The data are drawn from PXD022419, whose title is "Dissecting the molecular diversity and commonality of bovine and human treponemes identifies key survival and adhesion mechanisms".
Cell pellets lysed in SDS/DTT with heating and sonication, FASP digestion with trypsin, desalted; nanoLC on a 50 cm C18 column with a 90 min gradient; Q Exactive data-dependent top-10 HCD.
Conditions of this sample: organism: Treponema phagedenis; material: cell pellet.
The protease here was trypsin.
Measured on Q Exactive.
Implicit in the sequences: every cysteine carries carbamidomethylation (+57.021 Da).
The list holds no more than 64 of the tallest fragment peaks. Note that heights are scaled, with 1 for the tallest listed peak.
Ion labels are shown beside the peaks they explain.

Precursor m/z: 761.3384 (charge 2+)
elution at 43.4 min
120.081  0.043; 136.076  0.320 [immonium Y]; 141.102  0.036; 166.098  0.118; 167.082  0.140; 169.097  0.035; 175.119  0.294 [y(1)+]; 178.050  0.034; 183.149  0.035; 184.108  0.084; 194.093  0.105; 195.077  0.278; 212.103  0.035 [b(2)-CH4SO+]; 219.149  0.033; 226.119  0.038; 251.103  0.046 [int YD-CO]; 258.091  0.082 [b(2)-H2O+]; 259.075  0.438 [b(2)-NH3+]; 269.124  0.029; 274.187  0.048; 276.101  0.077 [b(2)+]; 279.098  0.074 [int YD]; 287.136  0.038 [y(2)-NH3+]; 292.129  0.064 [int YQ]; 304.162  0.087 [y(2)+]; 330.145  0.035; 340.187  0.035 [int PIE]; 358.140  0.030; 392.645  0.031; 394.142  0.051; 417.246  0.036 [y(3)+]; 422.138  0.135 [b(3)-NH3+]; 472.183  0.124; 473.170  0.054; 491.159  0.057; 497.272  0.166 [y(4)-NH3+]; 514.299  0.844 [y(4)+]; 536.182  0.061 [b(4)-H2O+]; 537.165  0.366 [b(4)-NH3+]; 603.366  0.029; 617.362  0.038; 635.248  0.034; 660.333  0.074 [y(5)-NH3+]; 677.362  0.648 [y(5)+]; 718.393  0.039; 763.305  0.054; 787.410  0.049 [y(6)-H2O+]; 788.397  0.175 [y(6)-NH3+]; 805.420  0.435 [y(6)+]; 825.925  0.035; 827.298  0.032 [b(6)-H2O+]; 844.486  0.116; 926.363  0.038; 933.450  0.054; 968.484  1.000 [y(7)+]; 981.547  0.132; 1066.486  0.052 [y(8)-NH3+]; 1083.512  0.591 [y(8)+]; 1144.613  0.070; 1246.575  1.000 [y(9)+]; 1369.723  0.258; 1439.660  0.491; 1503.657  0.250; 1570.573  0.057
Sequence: QM[Oxidation]YDYQYPIER
Estimated confidence: firm
Modifications: oxidation on M2
Molecular formula: C68H96N16O22S
Precursor error: +1.1 ppm
Bond coverage: 9 of 10
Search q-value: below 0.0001
Observed mass: 1520.662 Da
Residues whose order the peaks leave open: Q1-M2
Probably co-isolated: GTPATMQNNPQYHNIITEVR/3 at m/z 762.04, with 274.19 = y(2)+, 617.36 = y(5)+, 844.49 = y(7)+, 981.55 = y(8)+, 1144.61 = y(9)+, 1369.72 = y(11)+